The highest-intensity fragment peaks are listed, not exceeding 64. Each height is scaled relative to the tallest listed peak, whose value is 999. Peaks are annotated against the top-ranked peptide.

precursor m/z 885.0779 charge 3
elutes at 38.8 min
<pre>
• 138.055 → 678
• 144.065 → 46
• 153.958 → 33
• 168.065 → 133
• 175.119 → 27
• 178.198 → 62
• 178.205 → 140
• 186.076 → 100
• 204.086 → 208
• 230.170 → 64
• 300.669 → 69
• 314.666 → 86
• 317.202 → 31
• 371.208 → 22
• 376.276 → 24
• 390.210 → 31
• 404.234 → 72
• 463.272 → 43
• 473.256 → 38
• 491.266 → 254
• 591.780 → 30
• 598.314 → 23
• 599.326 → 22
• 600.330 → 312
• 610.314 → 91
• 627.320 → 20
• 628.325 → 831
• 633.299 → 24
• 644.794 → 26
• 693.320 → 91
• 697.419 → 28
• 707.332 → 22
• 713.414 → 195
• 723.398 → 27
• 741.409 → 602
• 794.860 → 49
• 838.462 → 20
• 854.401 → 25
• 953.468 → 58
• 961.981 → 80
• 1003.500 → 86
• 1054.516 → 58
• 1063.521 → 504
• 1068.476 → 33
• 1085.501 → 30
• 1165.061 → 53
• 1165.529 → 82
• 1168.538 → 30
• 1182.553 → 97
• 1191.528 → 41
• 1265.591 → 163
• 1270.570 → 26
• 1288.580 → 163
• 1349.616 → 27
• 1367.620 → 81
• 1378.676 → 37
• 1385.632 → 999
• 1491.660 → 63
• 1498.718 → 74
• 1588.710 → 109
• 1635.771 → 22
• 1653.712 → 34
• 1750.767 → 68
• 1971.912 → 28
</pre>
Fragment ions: y1 = 175.119; y4 = 390.210; y10 = 1085.501; y11 = 1182.553; y11(2+) = 591.780; b1 = 317.202; b2 = 404.234; b3 = 491.266; b4 = 628.325; b4(2+) = 314.666; b5 = 741.409; b5(2+) = 371.208; b6 = 838.462; y10-NH3 = 1068.476; y11-NH3 = 1165.529; b3-H2O = 473.256; b4-H2O = 610.314; b5-H2O = 723.398; a3 = 463.272; a4 = 600.330; a5 = 713.414; ox HexNAc fragment = 138.055; ox HexNAc fragment = 144.065; ox HexNAc-2H2O = 168.065; ox HexNAc-H2O = 186.076; ox HexNAc = 204.086; Y0(2+) = 961.981; Y1(2+) = 1063.521; Y2(2+) = 1165.061; intact tag = 230.170
Top hit: (tmt)-SSSHLPPSSYFN(HexNAc2Hex2)ASGR [very likely, 90%]
Theoretical neutral mass: 2652.2129 Da
Precursor mass error: -0.4 ppm
Matched intensity: 63%
Bonds covered: 8 of 15

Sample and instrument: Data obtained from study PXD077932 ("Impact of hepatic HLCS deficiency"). Taxonomy: Mus musculus. Recorded for this sample: run type: fraction series; material: liver; genotype: Hlcs floxed; time: 24 h fasted; tmt mix: eGFP-injected control and iCre-injected Hlcs liver knockout; fraction: 15. Proteolytic enzyme: trypsin. The fragmentation method was HCD, and the measurements were made on Orbitrap Fusion Lumos.